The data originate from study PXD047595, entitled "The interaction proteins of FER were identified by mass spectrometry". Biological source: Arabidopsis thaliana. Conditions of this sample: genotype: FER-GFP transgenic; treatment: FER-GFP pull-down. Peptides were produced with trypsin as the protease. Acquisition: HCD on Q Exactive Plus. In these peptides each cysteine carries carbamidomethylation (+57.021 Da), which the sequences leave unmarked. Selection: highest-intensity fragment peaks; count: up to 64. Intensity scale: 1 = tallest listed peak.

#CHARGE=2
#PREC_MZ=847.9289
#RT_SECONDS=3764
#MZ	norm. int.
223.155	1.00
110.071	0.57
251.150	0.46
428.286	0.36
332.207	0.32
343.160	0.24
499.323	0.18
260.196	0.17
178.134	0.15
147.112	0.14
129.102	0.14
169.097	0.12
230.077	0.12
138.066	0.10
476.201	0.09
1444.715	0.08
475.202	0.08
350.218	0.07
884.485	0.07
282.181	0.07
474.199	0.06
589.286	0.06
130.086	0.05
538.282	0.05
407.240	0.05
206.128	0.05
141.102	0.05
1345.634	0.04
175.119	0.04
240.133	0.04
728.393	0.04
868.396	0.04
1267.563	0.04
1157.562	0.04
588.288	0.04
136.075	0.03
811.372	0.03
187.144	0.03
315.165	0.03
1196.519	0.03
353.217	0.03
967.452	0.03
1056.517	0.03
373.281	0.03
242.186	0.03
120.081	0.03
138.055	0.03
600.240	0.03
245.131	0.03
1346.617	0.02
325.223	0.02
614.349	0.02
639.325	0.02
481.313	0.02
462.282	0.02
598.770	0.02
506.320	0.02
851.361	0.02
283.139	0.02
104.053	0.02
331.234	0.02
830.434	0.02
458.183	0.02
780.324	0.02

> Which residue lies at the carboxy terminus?
Lysine, symbol K.

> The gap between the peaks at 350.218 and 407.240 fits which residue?
The observed gap, 57.022, agrees with the residue mass of glycine (G), 57.021.

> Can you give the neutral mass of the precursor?
The neutral mass is 1693.843 Da, from (m/z − 1.00728) × 2.

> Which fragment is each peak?
immonium M: 104.053
immonium H: 110.071
y(1)-H2O: 129.102
y(1)-NH3: 130.086
AP-CO internal: 141.102
y(1): 147.112
AP internal: 169.097
a(2): 223.155
ND internal: 230.077
APA internal: 240.133
y(2)-H2O: 242.186
b(2): 251.150
y(2): 260.196
PAL internal: 282.181
y(3): 331.234
b(3)-H2O: 332.207
b(3): 350.218
APAL internal: 353.217
b(4): 407.240
y(4): 428.286
y(5): 499.323
b(5): 538.282
b(12)++: 598.770
y(6): 614.349
b(6): 639.325
y(7): 728.393
b(8): 811.372
b(9): 868.396
y(9): 884.485
b(10): 967.452
y(11): 1056.517
b(12): 1196.519
b(13): 1267.563
y(14): 1345.634
b(14)-H2O: 1346.617
y(15): 1444.715

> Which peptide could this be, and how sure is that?
HIVGMTGDGVNDAPALK
Probability correct: 0.99

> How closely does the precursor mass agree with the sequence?
theoretical_mz=847.9302; error=-1.5 ppm.

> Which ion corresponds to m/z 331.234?
The identity of the m/z 331.234 peak is y(3): the last 3 residues (ALK), charge 1+.